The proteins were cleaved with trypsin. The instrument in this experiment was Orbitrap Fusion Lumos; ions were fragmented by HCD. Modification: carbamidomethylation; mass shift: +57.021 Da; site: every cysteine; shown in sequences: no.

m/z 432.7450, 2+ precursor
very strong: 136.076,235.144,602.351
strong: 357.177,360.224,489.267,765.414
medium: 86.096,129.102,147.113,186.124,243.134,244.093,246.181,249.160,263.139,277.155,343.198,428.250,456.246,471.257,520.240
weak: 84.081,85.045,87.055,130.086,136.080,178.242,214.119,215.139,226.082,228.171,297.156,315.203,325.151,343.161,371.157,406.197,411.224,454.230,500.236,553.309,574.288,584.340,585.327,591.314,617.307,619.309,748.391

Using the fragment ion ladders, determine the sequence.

Precursor: m/z 432.7450; charge: 2+; neutral mass: 863.475 Da.

From a start of water plus a proton (19.018), the y ions read from the C-terminal end:
y1 147.113: +128.095 = K
y2 246.181: +99.068 = V
y3 360.224: +114.043 = N
y4 489.267: +129.043 = E
y5 602.351: +113.084 = L/I
y6 765.414: +163.063 = Y
Mass difference, last y ion to MH+: 99.07 = V

b series, N-terminal end first, starting from the mass of a proton (1.007):
b2 263.139: +262.132 = a gap that fits V + Y (order open)
b 619.309: +356.170 = residues not identified by this step
Between the last b ion and the whole peptide (MH+ - H2O): 227.16 = a gap that fits K + V (order open)

Matched to VYLENVK, 863.475 Da calc. These steps cannot tell L from I.

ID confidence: almost certain
Annotation:
ion	m/z
imm K-NH3	84.081
imm L/I	86.096
imm N	87.055
y1-H2O+	129.102
y1-NH3+	130.086
imm Y	136.076
y1+	147.113
int. NV-CO	186.124
int. NV	214.119
int. LE-CO	215.139
int. EN-H2O	226.082
y2-H2O+	228.171
a2+	235.144
int. LE	243.134
int. EN	244.093
y2+	246.181
int. YL-CO	249.160
b2+	263.139
int. YL	277.155
int. ENV-H2O	325.151
int. ENV	343.161
y3-NH3+	343.198
int. LEN	357.177
y3+	360.224
int. YLE	406.197
int. LENV	456.246
y4-H2O+	471.257
y4+	489.267
int. YLEN	520.240
y5-H2O+	584.340
y5-NH3+	585.327
a5+	591.314
y5+	602.351
b5+	619.309
y6-NH3+	748.391
y6+	765.414